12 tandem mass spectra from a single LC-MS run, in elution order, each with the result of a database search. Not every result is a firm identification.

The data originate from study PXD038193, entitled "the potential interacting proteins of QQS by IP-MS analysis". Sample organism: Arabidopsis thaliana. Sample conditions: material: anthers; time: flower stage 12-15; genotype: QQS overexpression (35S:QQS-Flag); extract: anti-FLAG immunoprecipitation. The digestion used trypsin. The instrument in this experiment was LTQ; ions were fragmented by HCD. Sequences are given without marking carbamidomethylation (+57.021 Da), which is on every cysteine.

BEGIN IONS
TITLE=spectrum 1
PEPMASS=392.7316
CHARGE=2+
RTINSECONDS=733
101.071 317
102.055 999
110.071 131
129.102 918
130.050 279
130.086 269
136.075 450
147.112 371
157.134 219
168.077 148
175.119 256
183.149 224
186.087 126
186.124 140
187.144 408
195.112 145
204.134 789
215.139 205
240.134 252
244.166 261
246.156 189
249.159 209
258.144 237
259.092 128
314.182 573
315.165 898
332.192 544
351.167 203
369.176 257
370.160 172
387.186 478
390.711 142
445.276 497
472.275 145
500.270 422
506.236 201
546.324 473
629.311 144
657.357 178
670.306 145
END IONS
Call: no peptide assigned
Measured neutral mass: 783.449 Da
Part of the spectrum fits: KEELETLQGK/3 at m/z 392.22, with y1 147.112, y2 204.134, b2 258.144, y3 332.192, b3 387.186, y4 445.276, b4 500.270, y5 546.324, b5 629.311

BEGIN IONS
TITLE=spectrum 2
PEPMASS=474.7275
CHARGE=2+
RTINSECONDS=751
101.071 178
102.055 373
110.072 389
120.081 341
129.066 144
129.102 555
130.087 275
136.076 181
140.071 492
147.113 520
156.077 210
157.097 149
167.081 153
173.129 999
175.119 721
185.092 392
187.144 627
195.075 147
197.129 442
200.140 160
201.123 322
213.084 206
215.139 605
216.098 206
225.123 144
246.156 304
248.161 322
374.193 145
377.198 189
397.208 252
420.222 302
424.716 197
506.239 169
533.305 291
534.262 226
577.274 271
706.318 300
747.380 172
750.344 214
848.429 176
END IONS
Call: EIEAEMAR 0.95
PTMs: none
Measured neutral mass: 947.440 Da
Peak annotations:
mz,ion
102.055,a1
175.119,y1
215.139,a2
225.123,b2-H2O
246.156,y2
377.198,y3
506.239,y4
577.274,y5
706.318,y6

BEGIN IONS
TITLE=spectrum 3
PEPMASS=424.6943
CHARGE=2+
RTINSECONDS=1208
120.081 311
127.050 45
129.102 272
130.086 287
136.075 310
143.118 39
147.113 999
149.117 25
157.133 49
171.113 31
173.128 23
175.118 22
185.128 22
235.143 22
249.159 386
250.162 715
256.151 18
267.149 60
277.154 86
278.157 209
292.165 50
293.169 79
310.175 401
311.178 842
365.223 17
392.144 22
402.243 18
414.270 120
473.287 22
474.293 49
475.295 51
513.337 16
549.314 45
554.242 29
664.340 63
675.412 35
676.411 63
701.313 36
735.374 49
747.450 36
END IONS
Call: no reliable match
Measured neutral mass: 847.374 Da

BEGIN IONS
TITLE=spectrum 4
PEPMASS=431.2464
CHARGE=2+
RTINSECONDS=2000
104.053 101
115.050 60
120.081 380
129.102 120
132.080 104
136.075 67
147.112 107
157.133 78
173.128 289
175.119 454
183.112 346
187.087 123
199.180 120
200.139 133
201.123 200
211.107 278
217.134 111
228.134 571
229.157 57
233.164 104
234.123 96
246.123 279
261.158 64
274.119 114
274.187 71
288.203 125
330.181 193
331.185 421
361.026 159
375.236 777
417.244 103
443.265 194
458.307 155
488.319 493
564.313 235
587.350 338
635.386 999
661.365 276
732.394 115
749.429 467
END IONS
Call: LSPFELR 0.90
PTMs: none
Measured neutral mass: 860.478 Da
Peak annotations:
mz,ion
120.081,imm(F)
173.128,a2
175.119,y1
183.112,b2-H2O
201.123,b2
288.203,y2
331.185,y5++
417.244,y3
564.313,y4
661.365,y5

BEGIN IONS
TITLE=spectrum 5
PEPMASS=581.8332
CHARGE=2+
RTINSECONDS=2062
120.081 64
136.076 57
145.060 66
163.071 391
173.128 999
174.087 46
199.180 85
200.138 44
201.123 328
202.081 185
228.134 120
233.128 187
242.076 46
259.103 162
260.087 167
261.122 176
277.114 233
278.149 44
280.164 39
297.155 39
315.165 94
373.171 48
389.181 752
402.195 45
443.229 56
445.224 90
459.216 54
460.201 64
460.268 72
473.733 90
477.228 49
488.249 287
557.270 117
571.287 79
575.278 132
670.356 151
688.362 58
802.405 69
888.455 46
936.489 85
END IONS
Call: ILNTSVNVFR 0.60
Measured neutral mass: 1161.652 Da
Peak annotations:
mz,ion
120.081,imm(F)
199.180,a2
936.489,y8

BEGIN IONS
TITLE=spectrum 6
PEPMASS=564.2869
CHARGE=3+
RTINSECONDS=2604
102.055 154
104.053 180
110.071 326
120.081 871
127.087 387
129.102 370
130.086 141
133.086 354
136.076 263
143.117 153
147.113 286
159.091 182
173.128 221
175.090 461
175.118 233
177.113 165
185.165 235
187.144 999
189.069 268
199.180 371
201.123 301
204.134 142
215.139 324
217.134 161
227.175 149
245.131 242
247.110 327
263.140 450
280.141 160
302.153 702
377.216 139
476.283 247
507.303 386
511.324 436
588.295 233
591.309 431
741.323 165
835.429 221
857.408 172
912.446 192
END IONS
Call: no reliable match
Measured neutral mass: 1689.839 Da

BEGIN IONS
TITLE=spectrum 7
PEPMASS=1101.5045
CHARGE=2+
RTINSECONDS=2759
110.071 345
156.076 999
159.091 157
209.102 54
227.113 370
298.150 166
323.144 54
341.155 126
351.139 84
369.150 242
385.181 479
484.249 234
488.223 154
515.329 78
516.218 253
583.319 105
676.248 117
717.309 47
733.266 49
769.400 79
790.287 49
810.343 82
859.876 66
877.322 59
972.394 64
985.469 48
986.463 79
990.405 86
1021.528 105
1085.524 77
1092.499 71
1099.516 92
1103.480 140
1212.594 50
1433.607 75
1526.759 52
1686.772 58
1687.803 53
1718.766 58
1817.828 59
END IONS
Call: unknown
Measured neutral mass: 2200.994 Da

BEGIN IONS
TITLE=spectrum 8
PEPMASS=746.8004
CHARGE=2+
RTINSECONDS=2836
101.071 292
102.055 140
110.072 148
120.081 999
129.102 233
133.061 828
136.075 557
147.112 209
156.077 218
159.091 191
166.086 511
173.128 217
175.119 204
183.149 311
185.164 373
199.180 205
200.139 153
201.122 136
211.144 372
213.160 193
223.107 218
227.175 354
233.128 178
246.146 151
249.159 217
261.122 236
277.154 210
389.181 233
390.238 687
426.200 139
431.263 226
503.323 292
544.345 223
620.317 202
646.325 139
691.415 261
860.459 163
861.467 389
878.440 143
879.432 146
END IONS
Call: unassigned
Measured neutral mass: 1491.586 Da

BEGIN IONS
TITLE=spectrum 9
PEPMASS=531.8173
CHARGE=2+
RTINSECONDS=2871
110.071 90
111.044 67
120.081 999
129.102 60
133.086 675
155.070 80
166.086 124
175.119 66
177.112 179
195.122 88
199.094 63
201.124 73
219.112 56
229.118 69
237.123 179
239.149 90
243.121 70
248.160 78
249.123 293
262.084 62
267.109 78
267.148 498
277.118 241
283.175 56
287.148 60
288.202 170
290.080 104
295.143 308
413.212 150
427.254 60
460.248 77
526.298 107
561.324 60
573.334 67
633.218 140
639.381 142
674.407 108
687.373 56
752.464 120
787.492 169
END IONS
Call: FEKRIIEK 0.15; FEKRILEK 0.15
Measured neutral mass: 1061.620 Da
Peak annotations for the first candidate:
mz,ion
120.081,imm(F)
129.102,y1-H2O
249.123,a2
277.118,b2
561.324,b4
674.407,b5
787.492,b6
Probable second peptide in the scan: CELDDPLILIHEK/3 at m/z 532.28, with b2 290.080, y3 413.212, y4 526.298, b5 633.218, y5 639.381, y6 752.464

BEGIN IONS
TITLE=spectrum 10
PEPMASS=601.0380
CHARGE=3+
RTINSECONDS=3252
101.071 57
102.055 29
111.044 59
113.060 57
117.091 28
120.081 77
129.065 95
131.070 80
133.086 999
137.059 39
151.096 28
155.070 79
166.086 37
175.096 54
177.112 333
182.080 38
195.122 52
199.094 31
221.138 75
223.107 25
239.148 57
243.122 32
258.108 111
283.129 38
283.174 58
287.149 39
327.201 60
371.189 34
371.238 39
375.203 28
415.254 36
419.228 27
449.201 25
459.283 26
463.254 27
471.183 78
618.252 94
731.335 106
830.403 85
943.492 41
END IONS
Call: unidentified
Measured neutral mass: 1800.092 Da

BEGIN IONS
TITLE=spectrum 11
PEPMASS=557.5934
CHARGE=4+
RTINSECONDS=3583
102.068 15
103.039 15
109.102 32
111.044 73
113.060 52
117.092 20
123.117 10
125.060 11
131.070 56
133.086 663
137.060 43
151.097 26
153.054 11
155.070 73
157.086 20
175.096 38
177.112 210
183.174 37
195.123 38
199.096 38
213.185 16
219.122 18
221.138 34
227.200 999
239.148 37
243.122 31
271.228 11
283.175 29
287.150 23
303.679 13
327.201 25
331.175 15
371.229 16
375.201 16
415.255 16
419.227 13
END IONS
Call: none found
Measured neutral mass: 2226.344 Da

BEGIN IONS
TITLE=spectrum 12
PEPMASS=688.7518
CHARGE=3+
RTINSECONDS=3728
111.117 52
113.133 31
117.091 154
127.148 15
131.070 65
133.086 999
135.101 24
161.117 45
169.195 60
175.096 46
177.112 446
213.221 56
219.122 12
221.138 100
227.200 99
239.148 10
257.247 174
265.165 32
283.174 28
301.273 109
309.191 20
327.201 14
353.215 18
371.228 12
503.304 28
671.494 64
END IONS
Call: unidentified
Measured neutral mass: 2063.234 Da